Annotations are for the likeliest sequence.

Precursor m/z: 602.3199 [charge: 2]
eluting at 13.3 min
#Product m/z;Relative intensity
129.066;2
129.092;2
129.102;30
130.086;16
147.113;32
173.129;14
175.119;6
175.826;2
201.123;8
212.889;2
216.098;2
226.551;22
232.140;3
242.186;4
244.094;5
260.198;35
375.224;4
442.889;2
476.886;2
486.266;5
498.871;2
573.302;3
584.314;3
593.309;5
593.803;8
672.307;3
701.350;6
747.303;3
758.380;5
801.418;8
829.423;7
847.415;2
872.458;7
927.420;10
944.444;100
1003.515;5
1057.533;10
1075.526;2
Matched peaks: 944.444 -> b9, 260.198 -> y2, 147.113 -> y1, 129.102 -> y1-H2O, 130.086 -> y1-NH3, 173.129 -> internal LS-CO, 927.420 -> b9-NH3, 1057.533 -> b10, 593.803 -> parent-NH3++, 201.123 -> internal LS, 801.418 -> a8, 829.423 -> b8, 701.350 -> b6, 758.380 -> b7, 486.266 -> b4, 593.309 -> parent-H2O++, 244.094 -> internal GAD, 375.224 -> y3, 242.186 -> y2-H2O, 573.302 -> b5, 216.098 -> internal SQ, 129.066 -> internal GA, 847.415 -> y8
Suggested sequence: RLSESQGADLK [confident]
Molecular formula: C49H86N16O19 | Monoisotopic mass: 1202.6255 Da | Precursor mass error: -0.2 ppm | Matched intensity: 83% | Cleavages seen: 8 of 10 | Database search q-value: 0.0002 | From protein: Dihydroxyacetone kinase (FOMPIDRAFT_1023465, S8FHL0) | Neutral mass: 1202.625 Da

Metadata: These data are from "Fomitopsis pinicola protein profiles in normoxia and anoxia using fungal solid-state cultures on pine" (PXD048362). This sample is of Fomitopsis pinicola origin. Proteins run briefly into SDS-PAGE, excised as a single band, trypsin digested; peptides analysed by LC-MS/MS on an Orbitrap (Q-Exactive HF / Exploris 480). The enzyme used for digestion was trypsin. Which instrument? Orbitrap Exploris 480.